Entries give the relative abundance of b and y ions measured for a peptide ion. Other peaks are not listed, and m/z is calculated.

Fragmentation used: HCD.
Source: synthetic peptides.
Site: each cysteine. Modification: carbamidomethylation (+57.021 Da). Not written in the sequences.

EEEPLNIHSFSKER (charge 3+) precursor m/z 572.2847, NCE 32
• [664.359, 100] = y_11++
• [559.291, 42] = y_9++
• [753.389, 36] = y_6
• [890.448, 34] = y_7
• [615.833, 30] = y_10++
• [445.728, 24] = y_7++
• [259.092, 12] = b_2
• [666.357, 11] = y_5
• [175.119, 10] = y_1
• [502.270, 10] = y_8++
• [519.289, 8] = y_4
• [728.881, 7] = y_12++
• [1117.575, 7] = y_9
• [1003.532, 6] = y_8
• [377.198, 5] = y_6++
• [304.162, 2] = y_2
• [432.257, 2] = y_3
• [1230.659, 2] = y_10
• [333.682, 1] = y_5++
• [388.135, 1] = b_3

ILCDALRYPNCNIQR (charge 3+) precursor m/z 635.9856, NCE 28
• [840.391, 100] = y_13++
• [760.375, 27] = y_12++
• [896.933, 21] = y_14++
• [702.862, 16] = y_11++
• [227.175, 10] = b_2
• [667.343, 7] = y_10++
• [610.801, 4] = y_9++
• [901.431, 3] = y_7
• [175.119, 2] = y_1
• [387.206, 2] = b_3
• [451.219, 1] = y_7++
• [690.335, 1] = y_5

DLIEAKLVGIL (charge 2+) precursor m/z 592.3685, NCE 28
• [229.118, 100] = b_2
• [842.535, 95] = y_8
• [939.551, 72] = b_9
• [132.102, 57] = y_1
• [713.492, 47] = y_7
• [955.619, 35] = y_9
• [342.202, 33] = b_3
• [882.529, 23] = b_8
• [478.313, 19] = y_9++
• [1052.635, 19] = b_10
• [642.455, 18] = y_6
• [783.461, 18] = b_7
• [471.245, 14] = b_4
• [542.282, 14] = b_5
• [245.186, 13] = y_2
• [302.207, 8] = y_3
• [670.377, 6] = b_6
• [470.279, 5] = b_9++
• [401.276, 4] = y_4
• [514.360, 3] = y_5
• [526.821, 1] = b_10++

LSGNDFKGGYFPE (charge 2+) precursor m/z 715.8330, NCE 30
• [245.113, 100] = y_2
• [1186.553, 14] = b_11
• [392.182, 6] = y_3
• [201.123, 5] = b_2
• [1039.484, 5] = b_10
• [1230.543, 3] = y_11
• [487.215, 2] = b_5
• [634.283, 2] = b_6
• [762.378, 2] = b_7
• [797.383, 2] = y_7
• [944.451, 2] = y_8
• [1059.478, 2] = y_9
• [1317.575, 2] = y_12
• [876.421, 1] = b_9

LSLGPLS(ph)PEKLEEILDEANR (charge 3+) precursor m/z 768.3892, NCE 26
• [604.269, 100] = y_5
• [717.353, 90] = y_6
• [995.480, 78] = y_17++
• [966.969, 56] = y_16++
• [737.365, 46] = b_13++
• [959.479, 34] = y_8
• [830.437, 33] = y_7
• [201.123, 32] = b_2
• [1052.022, 32] = y_18++
• [489.242, 24] = y_4
• [793.907, 23] = b_14++
• [1095.538, 21] = y_19++
• [672.844, 17] = b_12++
• [778.402, 17] = y_13++
• [1088.522, 15] = y_9
• [360.199, 13] = y_3
• [371.229, 13] = b_4
• [1102.554, 11] = b_10
• [581.366, 10] = b_6
• [175.119, 7] = y_1

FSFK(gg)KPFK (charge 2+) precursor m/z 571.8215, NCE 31
• [498.287, 100] = y_7++
• [391.234, 73] = y_3
• [454.771, 62] = y_6++
• [908.535, 62] = y_6
• [995.567, 54] = y_7
• [761.467, 52] = y_5
• [519.329, 38] = y_4
• [235.108, 37] = b_2
• [147.113, 36] = y_1
• [624.314, 18] = b_4
• [849.462, 18] = b_6
• [294.181, 16] = y_2
• [381.237, 7] = y_5++
• [752.409, 7] = b_5

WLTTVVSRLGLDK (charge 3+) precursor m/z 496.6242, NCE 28
• [594.851, 100] = y_11++
• [651.393, 38] = y_12++
• [544.327, 19] = y_10++
• [300.171, 9] = b_2
• [493.803, 9] = y_9++
• [147.113, 6] = y_1
• [887.531, 6] = y_8
• [444.269, 5] = y_8++
• [788.462, 4] = y_7
• [262.140, 3] = y_2
• [986.599, 3] = y_9
• [394.735, 2] = y_7++
• [432.245, 2] = y_4
• [545.329, 2] = y_5
• [401.218, 1] = b_3
• [701.430, 1] = y_6
• [1087.647, 1] = y_10

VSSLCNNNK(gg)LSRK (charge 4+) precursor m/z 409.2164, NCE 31
• [624.317, 100] = y_9++
• [544.302, 40] = y_8++
• [390.246, 36] = y_3
• [503.330, 36] = y_4
• [680.859, 36] = y_10++
• [487.281, 24] = y_7++
• [430.259, 20] = y_6++
• [724.375, 16] = y_11++
• [187.108, 15] = b_2
• [373.238, 14] = y_5++
• [147.113, 13] = y_1
• [745.468, 13] = y_5
• [859.511, 9] = y_6
• [303.214, 7] = y_2
• [387.224, 7] = b_4
• [1087.597, 7] = y_8
• [274.140, 4] = b_3

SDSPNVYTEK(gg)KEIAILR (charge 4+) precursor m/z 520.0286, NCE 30
• [657.891, 100] = y_10++
• [739.422, 80] = y_11++
• [596.672, 40] = y_14+++
• [203.066, 39] = b_2
• [542.846, 28] = y_8++
• [472.324, 23] = y_4
• [788.956, 21] = y_12++
• [625.683, 19] = y_15+++
• [714.451, 19] = y_6
• [401.287, 17] = y_3
• [845.978, 17] = y_13++
• [501.194, 16] = b_5
• [842.546, 16] = y_7
• [600.262, 15] = b_6
• [585.408, 13] = y_5
• [607.367, 13] = y_9++
• [288.203, 11] = y_2
• [290.098, 9] = b_3
• [175.119, 8] = y_1
• [894.504, 5] = y_14++

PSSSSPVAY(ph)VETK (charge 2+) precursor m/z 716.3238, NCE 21
• [986.459, 100] = y_8
• [446.188, 43] = b_5
• [1073.491, 23] = y_9
• [1247.556, 22] = y_11
• [790.338, 18] = y_6
• [248.160, 17] = y_2
• [1184.487, 17] = b_11
• [185.092, 14] = b_2
• [719.301, 14] = y_5
• [359.156, 12] = b_4
• [476.271, 12] = y_4
• [272.124, 11] = b_3
• [1160.523, 11] = y_10
• [624.281, 10] = y_11++
• [642.309, 10] = b_7
• [1334.588, 10] = y_12
• [713.346, 9] = b_8
• [667.797, 8] = y_12++
• [147.113, 6] = y_1
• [956.376, 6] = b_9
• [377.203, 3] = y_3
• [493.733, 3] = y_8++
• [1055.444, 3] = b_10
• [1285.535, 3] = b_12

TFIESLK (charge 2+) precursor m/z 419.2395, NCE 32
• [589.356, 100] = y_5
• [347.229, 52] = y_3
• [476.271, 41] = y_4
• [249.123, 29] = b_2
• [147.113, 24] = y_1
• [260.197, 19] = y_2
• [736.424, 17] = y_6
• [368.716, 2] = y_6++
• [295.181, 1] = y_5++